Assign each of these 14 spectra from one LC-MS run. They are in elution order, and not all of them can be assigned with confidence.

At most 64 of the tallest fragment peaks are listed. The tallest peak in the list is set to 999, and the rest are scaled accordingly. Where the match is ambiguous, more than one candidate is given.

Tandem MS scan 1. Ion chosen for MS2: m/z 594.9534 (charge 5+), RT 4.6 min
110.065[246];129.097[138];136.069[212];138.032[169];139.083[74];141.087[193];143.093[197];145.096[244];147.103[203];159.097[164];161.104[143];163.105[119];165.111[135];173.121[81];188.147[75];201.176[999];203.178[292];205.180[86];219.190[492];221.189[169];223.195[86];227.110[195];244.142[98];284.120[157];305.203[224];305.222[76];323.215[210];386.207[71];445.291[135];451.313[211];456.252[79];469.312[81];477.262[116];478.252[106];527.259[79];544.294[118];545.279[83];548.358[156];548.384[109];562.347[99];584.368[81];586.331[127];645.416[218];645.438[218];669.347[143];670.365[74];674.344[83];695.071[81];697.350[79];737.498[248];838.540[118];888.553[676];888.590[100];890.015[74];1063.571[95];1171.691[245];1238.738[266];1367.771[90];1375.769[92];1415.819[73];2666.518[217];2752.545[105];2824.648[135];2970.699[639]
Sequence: [+304.2054]-K[+304.2054]TVGEDEK[+304.2054]PADSRPPK[+304.2054]
Chance of being right: 99%
Calculated monoisotopic mass: 2969.7221 Da
Protein match: HP domain-containing protein (Ahy_A04g020442, A0A445DHP5)
Species: Arachis hypogaea
Measured neutral mass: 2969.731 Da
Order not fixed by the main ion series: G4-E5, P9-D11, S12-R13
What each peak is:
451.313 y(1)
548.358 y(2)
645.416 y(3)
323.215 y(3)^2
888.553 y(5)
1171.691 y(8)
586.331 y(8)^2
737.498 b(1)
838.540 b(2)
469.312 b(3)^2
562.347 b(5)^2
1238.738 b(6)
1367.771 b(7)
695.071 b(11)^3
2970.699 precursor
284.120 internal PAD

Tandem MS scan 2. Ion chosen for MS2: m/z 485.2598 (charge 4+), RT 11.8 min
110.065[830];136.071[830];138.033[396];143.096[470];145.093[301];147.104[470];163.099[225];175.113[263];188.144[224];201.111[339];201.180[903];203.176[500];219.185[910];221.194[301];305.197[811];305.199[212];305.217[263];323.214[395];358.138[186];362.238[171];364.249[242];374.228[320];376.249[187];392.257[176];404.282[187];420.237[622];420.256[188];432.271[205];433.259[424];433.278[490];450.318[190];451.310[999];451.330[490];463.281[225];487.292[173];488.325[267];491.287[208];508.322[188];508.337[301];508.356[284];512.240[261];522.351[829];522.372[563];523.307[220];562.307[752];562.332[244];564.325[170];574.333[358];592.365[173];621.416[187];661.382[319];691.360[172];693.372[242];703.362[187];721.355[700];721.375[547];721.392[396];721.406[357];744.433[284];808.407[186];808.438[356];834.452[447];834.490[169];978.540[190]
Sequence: [+304.2054]-QEVM[+15.9949]IGYSDSGK[+304.2054]
Chance of being right: 90%
Calculated monoisotopic mass: 1937.0026 Da
Measured neutral mass: 1937.010 Da
Order not fixed by the main ion series: I5-G6, Y7-S10
What each peak is:
451.310 y(1)
508.337 y(2)
433.278 b(1)
562.307 b(2)
661.382 b(3)
808.407 b(4)
978.540 b(6)
693.372 y(4)-NH3

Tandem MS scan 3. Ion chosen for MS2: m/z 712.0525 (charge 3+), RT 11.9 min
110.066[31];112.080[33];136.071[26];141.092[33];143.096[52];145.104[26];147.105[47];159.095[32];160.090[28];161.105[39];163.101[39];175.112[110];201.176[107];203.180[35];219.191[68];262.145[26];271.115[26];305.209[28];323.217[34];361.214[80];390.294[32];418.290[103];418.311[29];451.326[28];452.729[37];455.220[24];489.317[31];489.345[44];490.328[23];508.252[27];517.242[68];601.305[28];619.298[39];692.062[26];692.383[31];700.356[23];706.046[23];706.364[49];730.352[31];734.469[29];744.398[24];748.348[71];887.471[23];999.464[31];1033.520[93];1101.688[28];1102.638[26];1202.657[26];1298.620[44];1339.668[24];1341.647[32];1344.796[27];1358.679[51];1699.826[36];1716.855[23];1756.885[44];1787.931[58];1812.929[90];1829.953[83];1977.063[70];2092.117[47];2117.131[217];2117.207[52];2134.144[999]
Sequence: [+304.2054]-LAMRPVEEREEEVSR
Chance of being right: 99%
Calculated monoisotopic mass: 2133.1155 Da
Measured neutral mass: 2133.136 Da
Order not fixed by the main ion series: A2-R4, P5-E7, V13-R15
What each peak is:
361.214 y(3)
619.298 y(5)
748.348 y(6)
452.729 y(7)^2
517.242 y(8)^2
1358.679 y(11)
1716.855 y(14)
418.290 b(1)
887.471 b(12)^2
601.305 y(5)-H2O
508.252 y(8)-H2O^2
1341.647 y(11)-NH3
1699.826 y(14)-NH3
1756.885 b(12)-NH3
706.046 precursor-H2O^3
706.364 precursor-NH3^3

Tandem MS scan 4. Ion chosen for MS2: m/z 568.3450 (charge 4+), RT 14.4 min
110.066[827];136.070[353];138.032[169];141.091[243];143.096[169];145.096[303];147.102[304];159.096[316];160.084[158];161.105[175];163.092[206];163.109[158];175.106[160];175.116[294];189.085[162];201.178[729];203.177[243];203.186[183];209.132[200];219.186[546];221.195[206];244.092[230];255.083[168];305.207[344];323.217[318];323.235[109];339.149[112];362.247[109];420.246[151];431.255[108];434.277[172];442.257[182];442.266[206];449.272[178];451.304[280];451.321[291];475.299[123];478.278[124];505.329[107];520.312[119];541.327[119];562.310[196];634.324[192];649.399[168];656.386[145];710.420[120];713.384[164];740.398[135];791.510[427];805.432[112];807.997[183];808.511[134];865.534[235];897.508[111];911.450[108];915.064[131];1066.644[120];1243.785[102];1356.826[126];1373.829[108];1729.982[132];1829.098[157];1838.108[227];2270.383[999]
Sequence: [+304.2054]-HVDGALLALREPSK[+304.2054]R
Chance of being right: 90%
Calculated monoisotopic mass: 2269.3480 Da
Measured neutral mass: 2269.351 Da
Order not fixed by the main ion series: V2-D3, A5-L6, L7-A8, L9-E11, P12-K14
What each peak is:
175.116 y(1)
791.510 y(4)
1373.829 y(9)
807.997 y(12)^2
1829.098 y(14)
915.064 y(14)^2
442.266 b(1)
713.384 b(4)
897.508 b(6)
541.327 b(8)^2
1356.826 y(9)-NH3

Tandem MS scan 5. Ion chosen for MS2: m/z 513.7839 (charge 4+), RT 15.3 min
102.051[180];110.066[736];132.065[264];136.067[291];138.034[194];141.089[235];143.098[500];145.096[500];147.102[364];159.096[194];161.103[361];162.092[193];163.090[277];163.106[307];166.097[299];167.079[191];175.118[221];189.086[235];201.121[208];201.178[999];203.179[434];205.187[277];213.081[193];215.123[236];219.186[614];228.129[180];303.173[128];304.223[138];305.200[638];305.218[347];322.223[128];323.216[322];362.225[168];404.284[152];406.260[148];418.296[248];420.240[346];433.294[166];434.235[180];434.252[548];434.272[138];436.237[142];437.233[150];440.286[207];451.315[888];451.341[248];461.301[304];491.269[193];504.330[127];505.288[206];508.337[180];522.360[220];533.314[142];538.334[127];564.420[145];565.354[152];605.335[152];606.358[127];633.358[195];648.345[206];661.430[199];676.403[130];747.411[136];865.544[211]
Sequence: no peptide assigned
Measured neutral mass: 2051.106 Da

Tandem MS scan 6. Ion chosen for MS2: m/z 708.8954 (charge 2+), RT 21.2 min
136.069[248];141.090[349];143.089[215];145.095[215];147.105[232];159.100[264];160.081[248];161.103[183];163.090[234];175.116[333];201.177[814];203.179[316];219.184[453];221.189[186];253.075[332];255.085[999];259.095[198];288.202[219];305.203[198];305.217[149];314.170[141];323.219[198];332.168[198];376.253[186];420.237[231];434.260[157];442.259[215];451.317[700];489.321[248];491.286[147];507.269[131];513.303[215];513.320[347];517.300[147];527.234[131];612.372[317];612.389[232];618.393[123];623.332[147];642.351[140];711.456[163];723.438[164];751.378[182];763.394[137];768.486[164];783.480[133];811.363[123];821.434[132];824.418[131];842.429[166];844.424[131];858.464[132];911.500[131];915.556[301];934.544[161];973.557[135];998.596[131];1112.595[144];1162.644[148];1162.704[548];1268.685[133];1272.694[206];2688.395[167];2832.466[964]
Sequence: unknown
Measured neutral mass: 1415.776 Da

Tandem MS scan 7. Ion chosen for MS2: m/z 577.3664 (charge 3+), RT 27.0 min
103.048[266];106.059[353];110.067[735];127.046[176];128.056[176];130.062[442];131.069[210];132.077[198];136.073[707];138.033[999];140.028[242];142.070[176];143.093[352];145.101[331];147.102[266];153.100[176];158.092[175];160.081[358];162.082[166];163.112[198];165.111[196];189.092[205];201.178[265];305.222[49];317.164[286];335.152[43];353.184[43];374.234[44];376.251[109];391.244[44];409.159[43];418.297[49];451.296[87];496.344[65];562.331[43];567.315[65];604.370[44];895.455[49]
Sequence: unidentified
Measured neutral mass: 1729.077 Da

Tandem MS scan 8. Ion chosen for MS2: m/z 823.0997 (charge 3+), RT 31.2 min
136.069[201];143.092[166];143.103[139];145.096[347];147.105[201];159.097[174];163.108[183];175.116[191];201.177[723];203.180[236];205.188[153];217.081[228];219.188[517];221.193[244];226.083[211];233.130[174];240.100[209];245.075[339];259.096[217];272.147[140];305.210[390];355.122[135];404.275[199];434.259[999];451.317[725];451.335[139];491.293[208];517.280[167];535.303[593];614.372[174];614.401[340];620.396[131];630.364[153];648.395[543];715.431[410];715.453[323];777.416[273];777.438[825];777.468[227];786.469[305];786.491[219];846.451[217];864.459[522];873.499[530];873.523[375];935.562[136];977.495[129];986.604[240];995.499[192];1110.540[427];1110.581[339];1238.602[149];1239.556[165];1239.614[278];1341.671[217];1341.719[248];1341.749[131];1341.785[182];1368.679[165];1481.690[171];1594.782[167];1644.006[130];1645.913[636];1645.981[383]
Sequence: [+304.2054]-ETIESMDEQNLSATYK[+304.2054]
Chance of being right: 99%
Calculated monoisotopic mass: 2466.2409 Da
Protein match: Bet v I/Major latex protein domain-containing protein (Ahy_A08g040421, A0A445BZ50)
Species: Arachis hypogaea
Measured neutral mass: 2466.277 Da
Order not fixed by the main ion series: Q9-N10
What each peak is:
451.317 y(1)
614.372 y(2)
715.431 y(3)
786.469 y(4)
873.499 y(5)
434.259 b(1)
535.303 b(2)
648.395 b(3)
777.438 b(4)
864.459 b(5)
995.499 b(6)
1110.540 b(7)
1239.556 b(8)
1481.690 b(10)
1594.782 b(11)
630.364 b(3)-H2O
846.451 b(5)-H2O
977.495 b(6)-H2O
620.396 a(3)

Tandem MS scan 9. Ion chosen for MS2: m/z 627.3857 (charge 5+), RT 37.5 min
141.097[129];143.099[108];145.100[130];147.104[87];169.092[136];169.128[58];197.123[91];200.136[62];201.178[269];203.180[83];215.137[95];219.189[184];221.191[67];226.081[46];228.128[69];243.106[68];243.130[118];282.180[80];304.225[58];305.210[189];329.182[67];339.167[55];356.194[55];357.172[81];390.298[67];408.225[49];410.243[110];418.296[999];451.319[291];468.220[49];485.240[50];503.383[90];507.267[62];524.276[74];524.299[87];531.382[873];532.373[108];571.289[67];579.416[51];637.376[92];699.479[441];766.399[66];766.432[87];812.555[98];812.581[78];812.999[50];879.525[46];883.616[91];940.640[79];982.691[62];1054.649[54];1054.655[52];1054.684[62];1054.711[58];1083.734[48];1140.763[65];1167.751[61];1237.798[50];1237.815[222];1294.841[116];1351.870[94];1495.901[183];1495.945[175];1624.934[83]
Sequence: [+304.2054]-LIPAIQNIEIVEGSGGPGTVK[+304.2054]K[+304.2054]
Chance of being right: 99%
Calculated monoisotopic mass: 3131.8686 Da
Protein match: Bet v I/Major latex protein domain-containing protein (Ahy_B04g070188, A0A444ZFF7)
Species: Arachis hypogaea
Measured neutral mass: 3131.892 Da
Order not fixed by the main ion series: P3-A4, Q6-N7, E9-V11, G13-S14
What each peak is:
451.319 y(1)
883.616 y(2)
982.691 y(3)
1083.734 y(4)
1140.763 y(5)
1237.815 y(6)
1294.841 y(7)
1351.870 y(8)
1495.901 y(10)
1624.934 y(11)
418.296 b(1)
531.382 b(2)
699.479 b(4)
812.555 b(5)
1054.655 b(7)
1167.751 b(8)
390.298 a(1)
503.383 a(2)
282.180 internal IPA
356.194 internal IQN
410.243 internal PAIQ
485.240 internal QNIE
532.373 internal VK[+304.2054]

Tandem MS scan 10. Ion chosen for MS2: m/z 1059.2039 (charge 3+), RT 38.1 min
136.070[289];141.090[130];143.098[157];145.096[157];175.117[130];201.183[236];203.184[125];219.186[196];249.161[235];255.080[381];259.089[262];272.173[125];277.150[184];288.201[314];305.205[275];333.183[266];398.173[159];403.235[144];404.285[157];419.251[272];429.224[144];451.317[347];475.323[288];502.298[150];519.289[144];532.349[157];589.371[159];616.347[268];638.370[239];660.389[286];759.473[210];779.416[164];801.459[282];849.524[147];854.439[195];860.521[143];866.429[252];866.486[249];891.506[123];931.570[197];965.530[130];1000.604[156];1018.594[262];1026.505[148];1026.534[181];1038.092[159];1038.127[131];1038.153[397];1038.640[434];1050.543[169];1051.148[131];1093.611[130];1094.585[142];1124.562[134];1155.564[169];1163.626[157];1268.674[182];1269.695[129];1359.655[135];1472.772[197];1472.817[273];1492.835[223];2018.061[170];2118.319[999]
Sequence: no peptide assigned
Measured neutral mass: 3174.590 Da

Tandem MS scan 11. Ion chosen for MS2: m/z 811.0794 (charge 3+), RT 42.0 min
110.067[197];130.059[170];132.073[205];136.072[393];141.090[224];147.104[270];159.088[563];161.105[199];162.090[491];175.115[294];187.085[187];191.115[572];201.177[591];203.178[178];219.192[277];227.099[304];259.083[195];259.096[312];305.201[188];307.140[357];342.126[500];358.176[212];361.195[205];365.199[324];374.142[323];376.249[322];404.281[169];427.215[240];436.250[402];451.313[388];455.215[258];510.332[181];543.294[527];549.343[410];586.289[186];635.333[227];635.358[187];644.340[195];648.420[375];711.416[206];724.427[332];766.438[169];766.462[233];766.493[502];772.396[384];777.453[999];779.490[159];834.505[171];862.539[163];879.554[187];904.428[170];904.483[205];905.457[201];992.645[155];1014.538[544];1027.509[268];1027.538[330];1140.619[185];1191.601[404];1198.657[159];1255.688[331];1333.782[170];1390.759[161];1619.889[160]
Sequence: [+304.2054]-AMAGHLEALGYAPEM[+15.9949]QFQF
Chance of being right: 90%
Calculated monoisotopic mass: 2430.1655 Da
Protein match: NADH-cytochrome b5 reductase (Ahy_A06g028971, A0A445CS99)
Species: Arachis hypogaea
Measured neutral mass: 2430.216 Da
Order not fixed by the main ion series: M2-G4, L6-E7, Y11-F19
What each peak is:
376.249 b(1)
635.358 b(4)
772.396 b(5)
1014.538 b(7)
543.294 b(8)^2
1198.657 b(9)
1255.688 b(10)

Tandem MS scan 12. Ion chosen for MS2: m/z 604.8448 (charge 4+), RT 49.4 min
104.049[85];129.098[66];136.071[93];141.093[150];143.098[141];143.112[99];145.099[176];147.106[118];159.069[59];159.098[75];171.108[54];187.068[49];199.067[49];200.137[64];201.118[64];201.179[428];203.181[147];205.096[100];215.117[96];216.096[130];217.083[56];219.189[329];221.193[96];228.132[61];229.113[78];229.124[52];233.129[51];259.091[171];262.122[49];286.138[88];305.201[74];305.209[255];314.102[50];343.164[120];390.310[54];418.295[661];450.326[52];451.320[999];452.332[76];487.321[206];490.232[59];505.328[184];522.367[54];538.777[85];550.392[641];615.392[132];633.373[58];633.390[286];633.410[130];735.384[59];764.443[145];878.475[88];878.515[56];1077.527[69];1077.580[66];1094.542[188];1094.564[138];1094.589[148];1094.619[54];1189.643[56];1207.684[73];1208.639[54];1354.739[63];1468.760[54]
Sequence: [+304.2054]-LSQMNTDLFGGIDAVVK[+304.2054]
Chance of being right: 99%
Calculated monoisotopic mass: 2415.3293 Da
Measured neutral mass: 2415.350 Da
Order not fixed by the main ion series: T6-D7, L8-G11, I12-V15
What each peak is:
451.320 y(1)
550.392 y(2)
418.295 b(1)
505.328 b(2)
633.390 b(3)
764.443 b(4)
878.475 b(5)
1094.542 b(7)
1468.760 b(11)
487.321 b(2)-H2O
1077.527 b(7)-NH3
205.096 internal FG
217.083 internal TD
262.122 internal FGG
343.164 internal GGID

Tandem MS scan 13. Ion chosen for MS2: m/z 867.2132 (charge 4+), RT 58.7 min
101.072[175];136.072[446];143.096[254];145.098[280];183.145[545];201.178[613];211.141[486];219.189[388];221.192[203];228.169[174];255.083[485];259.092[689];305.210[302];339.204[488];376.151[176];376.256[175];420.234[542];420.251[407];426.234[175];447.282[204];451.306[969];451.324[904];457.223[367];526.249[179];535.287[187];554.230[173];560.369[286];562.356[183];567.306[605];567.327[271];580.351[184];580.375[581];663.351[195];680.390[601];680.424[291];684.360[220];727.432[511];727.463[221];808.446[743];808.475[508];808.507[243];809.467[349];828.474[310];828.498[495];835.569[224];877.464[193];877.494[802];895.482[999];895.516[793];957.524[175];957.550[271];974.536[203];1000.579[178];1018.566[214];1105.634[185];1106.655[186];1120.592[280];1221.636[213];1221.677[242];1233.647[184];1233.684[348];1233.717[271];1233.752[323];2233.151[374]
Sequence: [+304.2054]-DFLQSPLQPLMDNLEAQTYETFEK[+304.2054]
Chance of being right: 99%
Calculated monoisotopic mass: 3464.7635 Da
Measured neutral mass: 3464.824 Da
Order not fixed by the main ion series: P6-L7, P9-Q17
What each peak is:
451.324 y(1)
580.351 y(2)
727.432 y(3)
828.474 y(4)
957.524 y(5)
1120.592 y(6)
1221.636 y(7)
420.234 b(1)
567.306 b(2)
680.390 b(3)
808.446 b(4)
895.482 b(5)
1105.634 b(7)
1233.684 b(8)
562.356 y(2)-H2O
877.464 b(5)-H2O
974.536 b(6)-H2O
339.204 internal PLQ
426.234 internal LQSP
101.072 imm(Q)

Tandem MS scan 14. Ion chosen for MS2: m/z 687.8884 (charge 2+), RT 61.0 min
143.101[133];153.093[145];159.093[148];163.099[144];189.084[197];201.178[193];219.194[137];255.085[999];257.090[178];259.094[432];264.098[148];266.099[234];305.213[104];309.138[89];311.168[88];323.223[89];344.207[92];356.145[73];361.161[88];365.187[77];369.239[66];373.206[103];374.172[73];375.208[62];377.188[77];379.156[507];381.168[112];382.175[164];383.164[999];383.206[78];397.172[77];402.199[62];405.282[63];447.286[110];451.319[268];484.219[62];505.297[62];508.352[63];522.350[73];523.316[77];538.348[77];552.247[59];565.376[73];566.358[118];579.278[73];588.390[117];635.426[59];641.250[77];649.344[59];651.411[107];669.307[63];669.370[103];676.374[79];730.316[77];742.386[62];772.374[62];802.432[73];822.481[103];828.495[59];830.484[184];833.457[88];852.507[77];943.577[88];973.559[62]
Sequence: none found
Measured neutral mass: 1373.762 Da

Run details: Species of origin: Arachis hypogaea. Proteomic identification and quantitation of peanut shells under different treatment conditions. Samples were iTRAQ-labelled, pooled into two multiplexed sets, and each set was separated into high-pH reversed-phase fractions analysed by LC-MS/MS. Sample conditions: run type: fraction series; material: shell; extract: high-pH reversed-phase peptide fraction; itraq channels: mixed treatment conditions. Peptides were produced with trypsin as the protease. Acquisition instrument: TripleTOF 5600.